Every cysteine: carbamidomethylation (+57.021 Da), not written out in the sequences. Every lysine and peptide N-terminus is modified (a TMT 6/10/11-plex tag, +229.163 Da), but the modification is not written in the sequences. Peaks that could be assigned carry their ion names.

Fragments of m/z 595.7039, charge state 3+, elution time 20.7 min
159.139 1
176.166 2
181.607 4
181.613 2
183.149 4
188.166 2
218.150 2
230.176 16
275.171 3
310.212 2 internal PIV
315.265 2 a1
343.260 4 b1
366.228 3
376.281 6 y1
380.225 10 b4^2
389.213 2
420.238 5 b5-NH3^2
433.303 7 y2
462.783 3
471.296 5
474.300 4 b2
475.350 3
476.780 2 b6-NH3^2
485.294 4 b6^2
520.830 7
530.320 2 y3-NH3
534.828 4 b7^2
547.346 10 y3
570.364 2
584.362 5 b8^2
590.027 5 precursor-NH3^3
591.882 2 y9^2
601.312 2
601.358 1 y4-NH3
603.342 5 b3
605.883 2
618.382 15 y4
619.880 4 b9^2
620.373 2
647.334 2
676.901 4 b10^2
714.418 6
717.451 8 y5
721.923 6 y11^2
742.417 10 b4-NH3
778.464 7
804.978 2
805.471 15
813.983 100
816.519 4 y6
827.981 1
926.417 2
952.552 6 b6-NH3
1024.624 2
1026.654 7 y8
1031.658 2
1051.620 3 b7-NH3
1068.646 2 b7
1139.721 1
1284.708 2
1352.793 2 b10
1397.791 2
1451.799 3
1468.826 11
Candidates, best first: {"LMERPIVVANGK": "99%"}
Chemical formula: C74[13C]8H143N19[15N]2O20S
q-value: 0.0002

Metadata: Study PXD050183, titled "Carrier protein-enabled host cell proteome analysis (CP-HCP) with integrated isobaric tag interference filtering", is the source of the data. Organism: Escherichia coli. The sample: strain: DH5-alpha; material: cell lysate digest; medium: LB broth. Protease: trypsin. How were the spectra acquired? On Orbitrap Fusion, using HCD.